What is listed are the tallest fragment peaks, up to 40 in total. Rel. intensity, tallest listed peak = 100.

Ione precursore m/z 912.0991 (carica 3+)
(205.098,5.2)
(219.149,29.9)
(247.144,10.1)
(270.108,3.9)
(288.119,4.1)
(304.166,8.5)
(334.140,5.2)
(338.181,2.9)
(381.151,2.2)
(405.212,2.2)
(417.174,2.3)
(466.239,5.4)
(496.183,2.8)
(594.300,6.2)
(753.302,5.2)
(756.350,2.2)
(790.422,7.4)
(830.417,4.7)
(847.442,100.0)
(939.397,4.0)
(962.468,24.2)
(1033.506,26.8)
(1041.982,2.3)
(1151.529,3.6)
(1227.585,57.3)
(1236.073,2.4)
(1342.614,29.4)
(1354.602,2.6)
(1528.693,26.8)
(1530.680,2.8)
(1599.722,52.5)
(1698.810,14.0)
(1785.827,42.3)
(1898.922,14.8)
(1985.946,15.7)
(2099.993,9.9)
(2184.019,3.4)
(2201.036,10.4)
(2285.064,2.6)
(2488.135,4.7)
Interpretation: VFGETTNSLSVAWDH(cam)ADGPVQQYR (probable, 90%)
Theoretical neutral mass: 2733.2783 Da
Share of listed intensity explained: 95%
Backbone bonds with an ion: 19 of 23
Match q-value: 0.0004
Neutral mass: 2733.275 Da
Identified fragments: 338.181 y2, 466.239 y3, 594.300 y4, 790.422 y6, 847.442 y7, 962.468 y8, 1033.506 y9, 1227.585 y10, 1342.614 y11, 1528.693 y12, 1599.722 y13, 1698.810 y14, 1785.827 y15, 1898.922 y16, 1985.946 y17, 2099.993 y18, 2201.036 y19, 2488.135 y22, 247.144 b2, 304.166 b3, 830.417 y7-NH3, 1041.982 y18-NH3 2+, 2184.019 y19-NH3, 2285.064 y20-NH3, 1236.073 y22-NH3 2+, 219.149 a2, 205.098 internal FG, 270.108 internal DGP, 288.119 internal GET, 334.140 internal FGE, 381.151 internal DH(cam)A

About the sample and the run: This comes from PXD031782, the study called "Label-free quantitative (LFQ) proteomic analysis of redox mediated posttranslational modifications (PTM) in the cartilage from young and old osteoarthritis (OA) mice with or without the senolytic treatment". organism=Mus musculus. Sample conditions: strain: C57BL/6; material: knee joint cartilage; health: osteoarthritis (anterior cruciate ligament transection). Proteolytic enzyme: trypsin. Recorded on Q Exactive HF.